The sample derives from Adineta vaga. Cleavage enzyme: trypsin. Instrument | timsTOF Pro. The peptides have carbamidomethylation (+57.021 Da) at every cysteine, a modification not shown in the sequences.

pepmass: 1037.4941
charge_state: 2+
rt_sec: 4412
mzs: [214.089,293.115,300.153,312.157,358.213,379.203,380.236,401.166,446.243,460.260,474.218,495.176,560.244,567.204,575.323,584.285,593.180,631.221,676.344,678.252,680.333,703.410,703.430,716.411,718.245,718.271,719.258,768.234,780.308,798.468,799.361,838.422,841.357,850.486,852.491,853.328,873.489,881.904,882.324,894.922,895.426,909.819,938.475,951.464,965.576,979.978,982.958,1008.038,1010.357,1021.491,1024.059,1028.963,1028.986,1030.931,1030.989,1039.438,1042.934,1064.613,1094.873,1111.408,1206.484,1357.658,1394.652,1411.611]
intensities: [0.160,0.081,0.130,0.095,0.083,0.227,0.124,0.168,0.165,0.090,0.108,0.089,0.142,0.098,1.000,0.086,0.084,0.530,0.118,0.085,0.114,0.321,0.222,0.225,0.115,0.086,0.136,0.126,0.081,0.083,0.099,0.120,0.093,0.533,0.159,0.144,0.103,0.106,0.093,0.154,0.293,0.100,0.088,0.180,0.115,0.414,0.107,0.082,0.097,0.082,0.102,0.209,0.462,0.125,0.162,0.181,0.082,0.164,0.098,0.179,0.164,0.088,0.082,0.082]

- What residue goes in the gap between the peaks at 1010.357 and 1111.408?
  Between the peaks lies a gap of 101.051, matching threonine (T), for which the residue mass is 101.048.

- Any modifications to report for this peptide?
  No, there is none to report.

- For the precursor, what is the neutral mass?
  (m/z − 1.00728) × 2 = 2072.974 Da.

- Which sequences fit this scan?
  #1 DGIDDDSYETIFKPVMTK, probability 0.99

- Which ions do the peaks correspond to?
  379.203 y3 +MTK, 575.323 y5 +PV, 703.410 y6 +K, 850.486 y7 +F, 1064.613 y9 +TI, 894.922 y15^2, 951.464 y16^2 +I, 979.978 y17^2 +G, 401.166 b4, 631.221 b6 +DD, 718.245 b7 +S, 1010.357 b9 +YE, 1111.408 b10 +T, 460.260 y4-H2O, 1206.484 b11-H2O, 1028.986 precursor-NH3^2, 293.115 int YE, 495.176 int DSYE, 895.426 y15^2+i